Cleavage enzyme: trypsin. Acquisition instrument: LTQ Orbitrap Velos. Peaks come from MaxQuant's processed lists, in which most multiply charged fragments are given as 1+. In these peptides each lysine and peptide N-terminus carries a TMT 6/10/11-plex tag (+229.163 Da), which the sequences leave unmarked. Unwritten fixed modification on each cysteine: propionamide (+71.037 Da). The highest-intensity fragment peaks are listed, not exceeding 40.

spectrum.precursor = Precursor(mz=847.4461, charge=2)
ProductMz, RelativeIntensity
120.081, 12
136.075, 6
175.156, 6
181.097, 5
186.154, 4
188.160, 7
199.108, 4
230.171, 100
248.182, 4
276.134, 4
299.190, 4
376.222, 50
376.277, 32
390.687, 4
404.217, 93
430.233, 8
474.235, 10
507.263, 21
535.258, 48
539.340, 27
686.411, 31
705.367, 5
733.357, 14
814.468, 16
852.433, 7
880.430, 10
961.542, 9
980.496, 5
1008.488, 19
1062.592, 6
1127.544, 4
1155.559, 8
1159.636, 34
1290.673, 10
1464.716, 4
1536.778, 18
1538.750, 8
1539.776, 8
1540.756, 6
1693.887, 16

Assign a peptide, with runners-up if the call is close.
CMPTFQFYK
P(correct): 99%

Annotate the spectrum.
cleaved tag: 230.17
b1: 404.22
a1: 376.22
b2: 535.26
y7: 1159.64
y1: 376.28
y3: 686.41
y2: 539.34
a2: 507.26
b6: 1008.49
y4: 814.47
p: 1693.89
b4: 733.36
immonium F: 120.08
y8: 1290.67
internal PTFQ: 474.24
b5: 880.43
y5: 961.54
b7: 1155.56
a5: 852.43
immonium Y: 136.08
y6: 1062.59
a4: 705.37
a6: 980.50
internal PT-H2O: 181.10
internal FQ: 276.13
internal PT: 199.11

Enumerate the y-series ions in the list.
y1, y2, y3, y4, y5, y6, y7 and y8.

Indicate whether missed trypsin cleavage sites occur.
The peptide contains none.